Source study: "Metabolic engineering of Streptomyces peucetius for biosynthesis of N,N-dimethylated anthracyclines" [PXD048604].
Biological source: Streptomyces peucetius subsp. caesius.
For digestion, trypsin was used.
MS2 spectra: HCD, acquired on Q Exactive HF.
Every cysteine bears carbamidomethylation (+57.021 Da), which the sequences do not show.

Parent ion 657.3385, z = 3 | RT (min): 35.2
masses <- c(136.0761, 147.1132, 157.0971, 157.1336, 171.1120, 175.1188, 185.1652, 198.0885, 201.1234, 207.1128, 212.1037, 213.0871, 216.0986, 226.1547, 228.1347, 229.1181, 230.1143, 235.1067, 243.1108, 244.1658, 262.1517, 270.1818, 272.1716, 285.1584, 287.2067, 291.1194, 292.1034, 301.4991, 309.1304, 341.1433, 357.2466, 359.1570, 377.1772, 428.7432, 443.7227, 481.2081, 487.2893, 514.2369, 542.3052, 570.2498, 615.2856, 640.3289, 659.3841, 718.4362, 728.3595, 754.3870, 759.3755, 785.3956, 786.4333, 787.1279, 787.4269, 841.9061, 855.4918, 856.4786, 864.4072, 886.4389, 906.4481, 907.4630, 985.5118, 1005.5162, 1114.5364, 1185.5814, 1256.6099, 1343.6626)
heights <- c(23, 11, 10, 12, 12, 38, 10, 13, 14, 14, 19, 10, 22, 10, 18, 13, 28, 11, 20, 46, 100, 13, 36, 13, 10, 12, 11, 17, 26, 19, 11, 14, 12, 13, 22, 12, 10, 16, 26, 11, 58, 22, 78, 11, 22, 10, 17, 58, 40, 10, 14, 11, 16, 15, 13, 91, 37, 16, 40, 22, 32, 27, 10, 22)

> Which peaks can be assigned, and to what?
175.12 y1+
262.15 y2+
377.18 y3+
514.24 y4+
615.29 y5+
728.36 y6+
785.40 y7+
886.44 y8+
443.72 y8++
1114.54 y10+
1185.58 y11+
1256.61 y12+
1343.66 y13+
171.11 b2+
270.18 b3+
985.51 b10+
841.91 y16-H2O++
157.10 internal GV
198.09 internal QS-H2O
201.12 internal VT
212.10 internal QT-H2O
216.10 internal QS
228.13 internal VQ
229.12 internal EV
230.11 internal QT
285.16 internal GVQ
359.16 internal SAAE

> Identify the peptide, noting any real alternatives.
{"LGVQTQSAAEVTGITHDSR": 0.99}

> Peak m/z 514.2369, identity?
Identity of m/z 514.2369: y4+ - the last 4 residues (HDSR), charge 1+.